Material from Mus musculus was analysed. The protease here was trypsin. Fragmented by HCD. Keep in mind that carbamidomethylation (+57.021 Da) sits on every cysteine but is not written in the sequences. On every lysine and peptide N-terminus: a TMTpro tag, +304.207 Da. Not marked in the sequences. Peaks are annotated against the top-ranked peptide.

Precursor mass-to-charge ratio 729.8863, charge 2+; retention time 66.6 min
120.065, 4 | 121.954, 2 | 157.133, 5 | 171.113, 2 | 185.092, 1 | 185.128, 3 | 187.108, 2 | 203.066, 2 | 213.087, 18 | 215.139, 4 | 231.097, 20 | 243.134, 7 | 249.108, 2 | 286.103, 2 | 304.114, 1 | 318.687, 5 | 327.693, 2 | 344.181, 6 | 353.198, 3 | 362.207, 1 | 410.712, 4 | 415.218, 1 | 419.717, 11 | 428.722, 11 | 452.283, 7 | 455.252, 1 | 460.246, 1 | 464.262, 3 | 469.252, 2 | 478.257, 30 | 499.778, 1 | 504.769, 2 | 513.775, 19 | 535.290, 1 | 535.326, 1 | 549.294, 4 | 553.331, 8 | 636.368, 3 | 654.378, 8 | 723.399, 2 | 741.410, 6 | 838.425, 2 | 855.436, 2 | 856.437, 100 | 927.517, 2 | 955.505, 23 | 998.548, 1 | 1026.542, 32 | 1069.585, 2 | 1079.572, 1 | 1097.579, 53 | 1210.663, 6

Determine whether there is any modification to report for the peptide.
No reportable modification.

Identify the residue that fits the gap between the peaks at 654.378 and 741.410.
The gap equals 87.032 and corresponds to serine (S), which has a residue mass of 87.032.

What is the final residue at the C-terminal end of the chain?
T = threonine.

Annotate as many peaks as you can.
| m/z | ion |
|---|---|
| 120.065 | y(1)+ |
| 157.133 | int(AI-CO) |
| 171.113 | int(VA) |
| 185.128 | int(AI) |
| 203.066 | int(SD) |
| 215.139 | int(IE-CO) |
| 231.097 | y(2)-H2O+ |
| 243.134 | int(IE) |
| 249.108 | y(2)+ |
| 286.103 | int(TSD-H2O) |
| 304.114 | int(TSD) |
| 344.181 | y(3)-H2O+ |
| 415.218 | y(4)-H2O+ |
| 452.283 | b(1)+ |
| 553.331 | b(2)+ |
| 636.368 | b(3)-H2O+ |
| 654.378 | b(3)+ |
| 723.399 | b(4)-H2O+ |
| 741.410 | b(4)+ |
| 838.425 | b(5)-H2O+ |
| 856.437 | b(5)+ |
| 955.505 | b(6)+ |
| 998.548 | a(7)+ |
| 1026.542 | b(7)+ |
| 1069.585 | a(8)+ |
| 1079.572 | b(8)-H2O+ |
| 1097.579 | b(8)+ |
| 1210.663 | b(9)+ |

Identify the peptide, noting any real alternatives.
1) FTTSDVAAIET (very strong)

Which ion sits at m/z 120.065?
Peak at m/z 120.065, assigned y(1)+: the last residue (T), charge 1+.

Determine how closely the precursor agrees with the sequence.
By calculation the m/z is 729.8860, which means an error of +0.4 ppm.

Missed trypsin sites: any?
None.